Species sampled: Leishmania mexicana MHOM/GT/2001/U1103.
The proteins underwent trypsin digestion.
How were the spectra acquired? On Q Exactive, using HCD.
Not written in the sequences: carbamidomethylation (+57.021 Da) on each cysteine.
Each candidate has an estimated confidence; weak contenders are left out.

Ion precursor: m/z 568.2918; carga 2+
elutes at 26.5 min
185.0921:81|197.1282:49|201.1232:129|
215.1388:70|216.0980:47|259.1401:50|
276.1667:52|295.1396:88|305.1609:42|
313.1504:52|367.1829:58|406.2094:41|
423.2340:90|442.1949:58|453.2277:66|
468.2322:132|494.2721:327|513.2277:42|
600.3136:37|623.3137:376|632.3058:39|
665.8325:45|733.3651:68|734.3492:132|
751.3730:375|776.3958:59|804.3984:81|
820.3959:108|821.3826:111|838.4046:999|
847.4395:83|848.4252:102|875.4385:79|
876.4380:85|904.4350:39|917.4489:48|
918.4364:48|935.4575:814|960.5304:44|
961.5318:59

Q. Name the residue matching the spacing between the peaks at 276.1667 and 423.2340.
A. The interval measures 147.0673 and matches phenylalanine (F), residue mass 147.0684.

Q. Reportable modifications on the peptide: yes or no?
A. No, there is none to report.

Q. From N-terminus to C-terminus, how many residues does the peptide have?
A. It contains 10 residues.

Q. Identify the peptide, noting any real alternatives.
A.
1. VTPSQEAFTR, 99%

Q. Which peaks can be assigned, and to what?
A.
ion	m/z
y2	276.17
y3	423.23
y4	494.27
y5	623.31
y6	751.37
y7	838.40
y8	935.46
y8²⁺	468.23
b2	201.12
y2-NH3	259.14
y3-NH3	406.21
y6-H2O	733.37
y6-NH3	734.35
y6-H2O²⁺	367.18
y7-H2O	820.40
y7-NH3	821.38
y8-H2O	917.45
y8-NH3	918.44
internal PS	185.09
internal SQ	216.10
internal PSQ-H2O	295.14
internal PSQ	313.15
internal PSQE	442.19
internal PSQEA	513.23

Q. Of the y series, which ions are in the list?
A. y2, y3, y4, y5, y6, y7 and y8.

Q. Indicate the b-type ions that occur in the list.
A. b2.

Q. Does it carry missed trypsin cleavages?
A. Count: 0.